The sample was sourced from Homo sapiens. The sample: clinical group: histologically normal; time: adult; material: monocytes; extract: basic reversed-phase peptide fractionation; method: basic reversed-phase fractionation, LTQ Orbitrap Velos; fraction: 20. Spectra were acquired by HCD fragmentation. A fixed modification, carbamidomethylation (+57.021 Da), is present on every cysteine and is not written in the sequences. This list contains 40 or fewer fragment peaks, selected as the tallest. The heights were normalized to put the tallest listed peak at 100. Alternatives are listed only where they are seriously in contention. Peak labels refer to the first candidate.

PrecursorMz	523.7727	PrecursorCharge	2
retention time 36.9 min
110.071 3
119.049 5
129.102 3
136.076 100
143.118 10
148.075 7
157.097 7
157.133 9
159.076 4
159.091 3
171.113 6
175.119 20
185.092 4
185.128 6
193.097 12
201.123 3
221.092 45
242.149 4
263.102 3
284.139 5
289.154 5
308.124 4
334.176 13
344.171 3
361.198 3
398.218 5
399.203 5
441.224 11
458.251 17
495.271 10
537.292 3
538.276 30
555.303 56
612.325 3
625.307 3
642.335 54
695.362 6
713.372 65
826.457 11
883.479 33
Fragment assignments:
- 175.119: y(1)
- 361.198: y(2)
- 458.251: y(3)
- 555.303: y(4)
- 642.335: y(5)
- 713.372: y(6)
- 826.457: y(7)
- 883.479: y(8)
- 221.092: b(2)
- 334.176: b(3)
- 344.171: y(2)-NH3
- 441.224: y(3)-NH3
- 537.292: y(4)-H2O
- 538.276: y(4)-NH3
- 625.307: y(5)-NH3
- 695.362: y(6)-H2O
- 193.097: a(2)
- 143.118: int(GL-CO)
- 157.097: int(SP-CO)
- 157.133: int(LA-CO)
- 159.076: int(AS)
- 171.113: int(GL)
- 185.092: int(SP)
- 185.128: int(LA)
- 242.149: int(GLA)
- 284.139: int(PW)
- 136.076: imm(Y)
- 159.091: imm(W)
Call: YGLASPPWR [very strong]
Theoretical neutral mass: 1045.5345 Da | Error: -3.5 ppm | Matched intensity: 91% | Measured neutral mass: 1045.531 Da